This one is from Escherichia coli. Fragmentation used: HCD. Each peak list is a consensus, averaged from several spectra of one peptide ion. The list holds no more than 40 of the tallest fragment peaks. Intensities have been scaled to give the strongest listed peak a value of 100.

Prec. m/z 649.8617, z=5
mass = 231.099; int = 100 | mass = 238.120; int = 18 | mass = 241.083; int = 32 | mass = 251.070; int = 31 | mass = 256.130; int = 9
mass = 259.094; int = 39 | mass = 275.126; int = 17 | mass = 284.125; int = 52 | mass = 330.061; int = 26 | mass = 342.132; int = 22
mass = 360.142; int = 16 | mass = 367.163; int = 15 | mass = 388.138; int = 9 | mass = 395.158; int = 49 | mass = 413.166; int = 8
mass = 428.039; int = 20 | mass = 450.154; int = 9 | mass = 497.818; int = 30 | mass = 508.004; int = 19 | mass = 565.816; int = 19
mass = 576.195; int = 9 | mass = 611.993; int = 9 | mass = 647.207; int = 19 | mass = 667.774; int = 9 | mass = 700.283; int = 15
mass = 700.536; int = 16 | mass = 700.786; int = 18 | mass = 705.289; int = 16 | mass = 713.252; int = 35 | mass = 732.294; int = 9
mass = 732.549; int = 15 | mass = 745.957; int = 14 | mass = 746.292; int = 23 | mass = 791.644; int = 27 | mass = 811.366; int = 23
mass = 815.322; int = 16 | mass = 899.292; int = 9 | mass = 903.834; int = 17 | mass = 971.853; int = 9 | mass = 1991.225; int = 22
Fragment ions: 647.21 y6; 899.29 y8 +HD; 450.15 y8²⁺; 576.20 y10²⁺ +HD; 713.25 y12²⁺ +HH; 971.85 y17²⁺; 745.96 y20³⁺ +GHV; 791.64 y21³⁺ +H; 815.32 y22³⁺ +A; 284.13 b3-H2O; 413.17 b4-H2O; 342.13 internal TEE-H2O; 360.14 internal TEE; 388.14 internal EEE; 746.29 y20³⁺ 13C
Sequence: EATEEELAHGHVHGAHDHHHDHDGC(+57.02)C(+57.02)GGH
Confidence: 90%
Mods: carbamidomethylation on C25 and carbamidomethylation on C26
Theoretical neutral mass: 3244.2721 Da
Intensity explained: 32%
Bonds covered: 8 of 28
Order not fixed by the main ion series: E1-L7, G10-V12, H13-D17, H20-D21, H22-D23, G24-H29